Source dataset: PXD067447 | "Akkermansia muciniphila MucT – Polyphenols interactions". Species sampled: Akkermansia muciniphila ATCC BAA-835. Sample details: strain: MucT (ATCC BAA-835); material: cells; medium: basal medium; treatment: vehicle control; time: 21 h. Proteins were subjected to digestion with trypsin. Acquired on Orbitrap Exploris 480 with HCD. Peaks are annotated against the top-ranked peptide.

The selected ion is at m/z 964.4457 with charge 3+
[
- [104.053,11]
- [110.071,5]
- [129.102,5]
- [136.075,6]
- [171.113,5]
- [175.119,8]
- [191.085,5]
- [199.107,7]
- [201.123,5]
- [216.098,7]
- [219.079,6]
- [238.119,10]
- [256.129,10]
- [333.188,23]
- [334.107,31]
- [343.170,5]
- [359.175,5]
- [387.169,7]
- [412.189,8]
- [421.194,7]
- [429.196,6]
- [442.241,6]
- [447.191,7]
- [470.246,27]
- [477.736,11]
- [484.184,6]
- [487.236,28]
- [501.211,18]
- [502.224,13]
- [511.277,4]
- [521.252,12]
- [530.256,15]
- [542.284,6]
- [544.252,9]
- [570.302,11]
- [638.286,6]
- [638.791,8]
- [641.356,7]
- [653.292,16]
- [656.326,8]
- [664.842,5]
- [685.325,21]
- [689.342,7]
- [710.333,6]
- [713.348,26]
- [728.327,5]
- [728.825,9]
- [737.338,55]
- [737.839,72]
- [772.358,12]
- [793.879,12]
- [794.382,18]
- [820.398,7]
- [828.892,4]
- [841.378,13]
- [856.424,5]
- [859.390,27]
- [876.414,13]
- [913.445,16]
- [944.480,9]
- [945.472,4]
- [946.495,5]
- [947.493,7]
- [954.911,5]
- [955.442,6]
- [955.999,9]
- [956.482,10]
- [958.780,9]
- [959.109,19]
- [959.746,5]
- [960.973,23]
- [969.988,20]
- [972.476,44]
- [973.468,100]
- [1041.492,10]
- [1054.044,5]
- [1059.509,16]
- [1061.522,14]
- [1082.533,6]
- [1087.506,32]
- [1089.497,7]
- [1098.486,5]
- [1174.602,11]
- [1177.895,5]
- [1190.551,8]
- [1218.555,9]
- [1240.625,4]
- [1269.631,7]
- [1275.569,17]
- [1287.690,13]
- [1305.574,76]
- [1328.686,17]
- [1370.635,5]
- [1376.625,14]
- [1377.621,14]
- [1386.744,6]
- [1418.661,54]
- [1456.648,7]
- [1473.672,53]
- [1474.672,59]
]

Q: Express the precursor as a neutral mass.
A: Result 2890.315 Da; calc: (m/z − 1.00728) × 3.

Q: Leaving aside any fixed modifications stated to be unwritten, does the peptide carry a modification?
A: No, none to report.

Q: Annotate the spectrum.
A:
mz,ion
175.119,y1 +R
333.188,y3 +GT
470.246,y4 +H
656.326,y5 +W
713.348,y6 +G
876.414,y7 +Y
973.468,y8 +P
487.236,y8(2+)
1087.506,y9 +N
544.252,y9(2+)
1218.555,y10 +M
1275.569,y11 +G
638.286,y11(2+)
1376.625,y12 +T
1473.672,y13 +P
737.338,y13(2+)
793.879,y14(2+) +L
343.170,b3 +RGE
442.241,b4 +V
570.302,b5 +Q
685.325,b6 +D
772.358,b7 +S
859.390,b8 +S
972.476,b9 +I
1059.509,b10 +S
530.256,b10(2+)
1190.551,b11 +M
1305.574,b12 +D
653.292,b12(2+)
1418.661,b13 +L
1456.648,y13-NH3
728.327,y13-H2O(2+)
728.825,y13-NH3(2+)
841.378,b8-H2O
421.194,b8-H2O(2+)
955.442,b9-NH3
477.736,b9-H2O(2+)
1041.492,b10-H2O
521.252,b10-H2O(2+)
944.480,a9
171.113,int(PT-CO)
191.085,int(SM-CO)
199.107,int(PT)
201.123,int(SI)
219.079,int(SM)
238.119,int(PTG-H2O)
256.129,int(PTG)
334.107,int(SMD)
387.169,int(PTGM)
447.191,int(ISMD)
501.211,int(PTGMN)
104.053,immonium M
110.071,immonium H
136.075,immonium Y
638.791,y11(2+) 13C
737.839,y13(2+) 13C
794.382,y14(2+) 13C
1377.621,y12 13C
1474.672,y13 13C

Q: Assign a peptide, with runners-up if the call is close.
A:
1. RGEVQDSSISMDLPTGMNPYGWHGTR, firm
Looks chimeric with: LADELVLLDEKTQGEVR (2+), giving b4 429.196, b5 542.284, y8 946.495, y9 1061.522, y10 1174.602, y11 1287.690